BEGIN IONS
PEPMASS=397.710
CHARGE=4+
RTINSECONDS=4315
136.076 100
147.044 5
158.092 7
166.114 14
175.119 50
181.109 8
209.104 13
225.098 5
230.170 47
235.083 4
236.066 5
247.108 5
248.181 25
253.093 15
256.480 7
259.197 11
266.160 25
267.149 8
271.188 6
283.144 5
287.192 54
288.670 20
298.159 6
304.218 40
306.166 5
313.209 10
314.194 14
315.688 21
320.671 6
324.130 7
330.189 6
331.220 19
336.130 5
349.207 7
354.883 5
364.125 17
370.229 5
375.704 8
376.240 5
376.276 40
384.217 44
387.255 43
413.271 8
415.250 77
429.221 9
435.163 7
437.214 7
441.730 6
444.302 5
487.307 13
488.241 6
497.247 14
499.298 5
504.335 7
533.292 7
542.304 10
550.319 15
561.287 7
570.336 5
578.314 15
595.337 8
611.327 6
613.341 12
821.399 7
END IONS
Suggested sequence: [+229.1629]-GQYQDHAIDRR (confidence 0.99)
Modifications: a TMT 6/10/11-plex tag on the N-terminus
Molecular formula: C64[13C]4H107N22[15N]O21
Theoretical neutral mass: 1586.8116 Da
Cleavages seen: 8 of 10
Protein: Scaffold attachment factor B2 (SAFB2, Q14151)
Location: 774-784
Species: Homo sapiens
Order not shown by the fragments: A7-D9
Peaks accounted for: immonium Y 136.076 | y1-NH3 158.092 | y2++ 166.114 | y1 175.119 | int. HA-CO 181.109 | int. HA 209.104 | int. DH-CO 225.098 | whole tag 230.170 | int. DH 253.093 | y6+++ 256.480 | a1 259.197 | b1 287.192 | y2-H2O 313.209 | y2-NH3 314.194 | y5++ 315.688 | int. DHA 324.130 | y2 331.220 | y6-NH3++ 375.704 | y6++ 384.217 | a2 387.255 | b2 415.250 | y3-NH3 429.221 | int. DHAI 437.214 | y7++ 441.730 | y8-NH3++ 497.247 | y4-NH3 542.304 | a3 550.319 | b3-NH3 561.287 | b3 578.314 | y5-NH3 613.341 | b5 821.399

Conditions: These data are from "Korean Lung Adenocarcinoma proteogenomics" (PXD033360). Species: Homo sapiens. Conditions of this sample: material: lung tissue; clinical group: never-smoker lung adenocarcinoma without EGFR or ALK alteration; extract: tryptic peptides, high-pH reversed-phase fraction, global proteome; fraction: 18. The proteins were cleaved with trypsin. MS2 spectra: HCD, acquired on Q Exactive.